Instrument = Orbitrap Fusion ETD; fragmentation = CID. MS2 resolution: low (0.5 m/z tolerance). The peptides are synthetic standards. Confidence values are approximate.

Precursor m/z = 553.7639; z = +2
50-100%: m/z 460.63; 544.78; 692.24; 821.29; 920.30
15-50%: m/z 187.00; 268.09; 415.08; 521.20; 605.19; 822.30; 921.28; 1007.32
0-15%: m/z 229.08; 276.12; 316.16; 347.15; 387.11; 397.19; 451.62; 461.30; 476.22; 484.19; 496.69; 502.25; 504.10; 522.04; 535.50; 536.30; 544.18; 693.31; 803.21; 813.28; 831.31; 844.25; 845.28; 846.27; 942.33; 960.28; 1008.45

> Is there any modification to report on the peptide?
No, none.

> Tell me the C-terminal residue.
Lysine [K].

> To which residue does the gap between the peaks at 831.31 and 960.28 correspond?
It works out to 128.97, which fits glutamate (E) (residue mass 129.04).

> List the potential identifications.
VSVESEEAEK (prob. 99%)

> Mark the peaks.
187.00 b2
268.09 b3-H2O
276.12 y2
347.15 y3
387.11 a4
397.19 b4-H2O
415.08 b4
451.62 y8-H2O++
460.63 y8++
476.22 y4
484.19 b5-H2O
502.25 b5
504.10 y9++
544.78 prec-H2O++
605.19 y5
692.24 y6
693.31 y6 isotope
803.21 y7-H2O
813.28 b8-H2O
821.29 y7
822.30 y7 isotope
831.31 b8
920.30 y8
921.28 y8 isotope
942.33 b9-H2O
960.28 b9
1007.32 y9
1008.45 y9 isotope

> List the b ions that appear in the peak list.
b2, b4, b5, b8 and b9.

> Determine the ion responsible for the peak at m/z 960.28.
You are looking at b9 at m/z 960.28, which corresponds to the first 9 residues (VSVESEEAE), charge 1+.